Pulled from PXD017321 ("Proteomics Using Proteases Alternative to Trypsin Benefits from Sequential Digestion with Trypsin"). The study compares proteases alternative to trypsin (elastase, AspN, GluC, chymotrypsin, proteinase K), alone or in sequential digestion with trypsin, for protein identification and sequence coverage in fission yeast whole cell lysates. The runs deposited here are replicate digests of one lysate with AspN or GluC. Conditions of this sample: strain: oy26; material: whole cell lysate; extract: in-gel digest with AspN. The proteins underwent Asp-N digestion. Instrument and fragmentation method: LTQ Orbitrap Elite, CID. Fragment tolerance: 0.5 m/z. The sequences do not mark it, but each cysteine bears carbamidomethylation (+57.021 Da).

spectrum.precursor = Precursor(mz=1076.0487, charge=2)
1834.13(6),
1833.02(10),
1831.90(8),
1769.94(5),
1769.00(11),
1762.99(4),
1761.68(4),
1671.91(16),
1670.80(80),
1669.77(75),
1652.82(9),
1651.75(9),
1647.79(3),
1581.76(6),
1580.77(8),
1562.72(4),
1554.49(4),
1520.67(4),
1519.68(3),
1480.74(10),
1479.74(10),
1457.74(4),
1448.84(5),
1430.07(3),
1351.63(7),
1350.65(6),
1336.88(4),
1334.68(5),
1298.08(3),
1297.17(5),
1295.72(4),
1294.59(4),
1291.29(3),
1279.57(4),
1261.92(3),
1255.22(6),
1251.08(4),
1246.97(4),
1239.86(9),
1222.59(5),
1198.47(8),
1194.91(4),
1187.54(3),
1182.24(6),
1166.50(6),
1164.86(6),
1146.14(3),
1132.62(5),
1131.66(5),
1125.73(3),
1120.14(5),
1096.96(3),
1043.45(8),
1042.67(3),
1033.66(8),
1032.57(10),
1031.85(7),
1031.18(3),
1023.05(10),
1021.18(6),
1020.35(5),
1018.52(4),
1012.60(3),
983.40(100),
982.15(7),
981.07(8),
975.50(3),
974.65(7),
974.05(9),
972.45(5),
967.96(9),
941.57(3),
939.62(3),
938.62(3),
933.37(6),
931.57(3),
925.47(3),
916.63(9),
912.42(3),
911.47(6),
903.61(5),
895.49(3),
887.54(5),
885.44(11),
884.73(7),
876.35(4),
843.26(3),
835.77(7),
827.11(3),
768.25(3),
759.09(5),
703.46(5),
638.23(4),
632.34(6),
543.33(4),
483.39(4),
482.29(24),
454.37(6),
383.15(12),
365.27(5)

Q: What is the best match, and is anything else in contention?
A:
1) DAPVVPDYYVESLAKLAETA, probability 99%

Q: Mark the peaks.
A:
365.27: b4-H2O+
383.15: b4+
482.29: b5+
483.39: b5+ 13C
632.34: y6+
703.46: y7+
885.44: y9-H2O+ or y16++
903.61: y9+
916.63: b17++
974.05: y18-H2O++
981.07: b18++
983.40: y18++
1018.52: y19++
1032.57: y10+
1033.66: y10+ 13C
1131.66: y11+
1294.59: y12+
1457.74: y13+
1519.68: b14+
1647.79: b15+
1651.75: y15-H2O+
1669.77: y15+
1670.80: y15+ 13C
1769.00: y16+
1769.94: y16+ 13C
1831.90: b17+
1833.02: b17+ 13C

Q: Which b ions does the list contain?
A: b4, b5, b14, b15, b17 and b18.